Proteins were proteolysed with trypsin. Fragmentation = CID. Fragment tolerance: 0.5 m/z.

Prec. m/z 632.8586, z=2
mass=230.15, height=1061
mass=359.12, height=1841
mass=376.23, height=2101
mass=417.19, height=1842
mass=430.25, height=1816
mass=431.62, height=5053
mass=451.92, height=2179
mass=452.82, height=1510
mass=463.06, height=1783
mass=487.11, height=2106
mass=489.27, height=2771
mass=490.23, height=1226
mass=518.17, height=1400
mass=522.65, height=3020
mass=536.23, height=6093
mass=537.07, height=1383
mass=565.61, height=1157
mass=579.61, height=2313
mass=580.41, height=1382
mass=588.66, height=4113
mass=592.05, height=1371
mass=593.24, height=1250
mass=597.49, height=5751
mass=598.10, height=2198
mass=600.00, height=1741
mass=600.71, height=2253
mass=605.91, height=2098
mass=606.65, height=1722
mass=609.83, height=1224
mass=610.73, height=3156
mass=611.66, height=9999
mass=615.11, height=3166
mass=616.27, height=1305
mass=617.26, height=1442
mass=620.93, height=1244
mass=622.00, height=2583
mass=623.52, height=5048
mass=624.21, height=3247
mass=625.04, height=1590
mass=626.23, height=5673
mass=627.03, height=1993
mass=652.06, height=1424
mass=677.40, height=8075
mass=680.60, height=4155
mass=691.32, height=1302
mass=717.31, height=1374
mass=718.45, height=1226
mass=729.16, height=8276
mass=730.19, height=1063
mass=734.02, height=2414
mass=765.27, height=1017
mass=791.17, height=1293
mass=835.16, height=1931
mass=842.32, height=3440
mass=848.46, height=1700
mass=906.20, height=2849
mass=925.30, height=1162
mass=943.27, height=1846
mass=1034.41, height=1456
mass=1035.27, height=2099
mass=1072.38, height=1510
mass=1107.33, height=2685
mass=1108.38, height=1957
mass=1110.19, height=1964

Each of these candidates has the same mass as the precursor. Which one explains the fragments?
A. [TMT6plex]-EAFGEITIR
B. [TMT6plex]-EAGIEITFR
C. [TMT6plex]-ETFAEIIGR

Pick B, [TMT6plex]-EAGIEITFR. Matching the b and y ions to the spectrum gives 4 for A, 10 for B and 3 for C.

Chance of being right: 99%
Peak assignments: 359.12 -> b1+ | 430.25 -> b2+ | 487.11 -> b3+ | 518.17 -> y4-H2O+ | 536.23 -> y4+ | 537.07 -> y4+ isotope | 623.52 -> precursor-H2O++ | 729.16 -> b5+ | 730.19 -> b5+ isotope | 835.16 -> y7+ | 842.32 -> b6+ | 906.20 -> y8+ | 925.30 -> b7-H2O+ | 943.27 -> b7+ | 1072.38 -> b8-H2O+